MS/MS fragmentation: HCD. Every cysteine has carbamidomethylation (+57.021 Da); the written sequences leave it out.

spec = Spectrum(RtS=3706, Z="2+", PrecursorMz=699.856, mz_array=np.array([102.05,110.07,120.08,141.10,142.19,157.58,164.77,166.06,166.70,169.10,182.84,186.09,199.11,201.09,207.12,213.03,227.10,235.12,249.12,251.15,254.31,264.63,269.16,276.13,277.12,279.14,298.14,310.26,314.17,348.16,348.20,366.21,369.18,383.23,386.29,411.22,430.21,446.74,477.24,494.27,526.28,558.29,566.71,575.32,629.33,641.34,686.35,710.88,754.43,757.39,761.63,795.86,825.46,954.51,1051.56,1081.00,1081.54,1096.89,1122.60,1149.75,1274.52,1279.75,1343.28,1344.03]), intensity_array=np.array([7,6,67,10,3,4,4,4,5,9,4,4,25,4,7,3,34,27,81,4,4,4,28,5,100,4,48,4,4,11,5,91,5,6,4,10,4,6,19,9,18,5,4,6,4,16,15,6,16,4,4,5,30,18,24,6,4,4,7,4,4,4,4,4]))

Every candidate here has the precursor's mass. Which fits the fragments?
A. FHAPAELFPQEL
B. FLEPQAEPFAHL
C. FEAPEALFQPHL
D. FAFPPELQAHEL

Answer: C

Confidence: high
Peaks accounted for: 102.05 imm. E, 110.07 imm. H, 120.08 imm. F, 141.10 AP-CO internal, 169.10 AP internal, 199.11 PE-CO internal, 201.09 EA internal, 207.12 PH-CO internal, 227.10 PE internal, 235.12 PH internal, 249.12 a2, 269.16 y2, 276.13 FQ internal, 277.12 b2, 298.14 EAP internal, 314.17 EAL internal, 348.16 b3, 348.20 y3-H2O, 366.21 y3, 369.18 APEA internal, 411.22 PEAL internal, 477.24 y4-NH3, 494.27 y4, 526.28 y9^2, 558.29 PEALF internal, 641.34 y5, 686.35 PEALFQ internal, 754.43 y6, 825.46 y7, 954.51 y8, 1051.56 y9, 1122.60 y10